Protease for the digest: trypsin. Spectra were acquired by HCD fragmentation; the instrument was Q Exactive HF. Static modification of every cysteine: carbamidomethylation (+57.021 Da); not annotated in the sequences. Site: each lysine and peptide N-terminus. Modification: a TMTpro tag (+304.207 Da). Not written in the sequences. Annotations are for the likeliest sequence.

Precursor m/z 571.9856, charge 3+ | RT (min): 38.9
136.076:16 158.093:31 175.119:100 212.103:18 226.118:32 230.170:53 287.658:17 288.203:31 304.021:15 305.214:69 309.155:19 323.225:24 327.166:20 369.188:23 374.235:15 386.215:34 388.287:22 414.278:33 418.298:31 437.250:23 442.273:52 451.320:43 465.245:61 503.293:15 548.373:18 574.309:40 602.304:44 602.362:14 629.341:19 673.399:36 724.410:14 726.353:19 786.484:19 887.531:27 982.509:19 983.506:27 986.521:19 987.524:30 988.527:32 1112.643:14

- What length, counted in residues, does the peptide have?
  Number of residues: 12.

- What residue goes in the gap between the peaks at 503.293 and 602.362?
  Subtraction gives 99.069, which matches the residue mass of valine (V) (99.068).

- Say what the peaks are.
  158.09	y1-NH3
175.12	y1
305.21	cleaved tag
309.16	internal PQT-H2O
327.17	internal PQT
386.22	y3-H2O
437.25	a1
465.25	b1
503.29	y4
574.31	a2
602.30	b2
602.36	y5
673.40	y6
786.48	y7
887.53	y8
1112.64	y10

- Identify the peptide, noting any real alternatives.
  1. CHPQTIAVVQTR, secure

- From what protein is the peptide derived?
  Glycine cleavage system P protein (Gldc, A0A8I6AWV3), residues 229 to 240; it is shared, with other genes numbering 1.

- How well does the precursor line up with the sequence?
  The mass error is +1.9 ppm, as the calculated m/z is 571.9845.

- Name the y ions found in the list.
  y1, y4, y5, y6, y7, y8 and y10.

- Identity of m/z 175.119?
  m/z 175.119 is assigned as y1, that is, the last residue (R), charge 1+.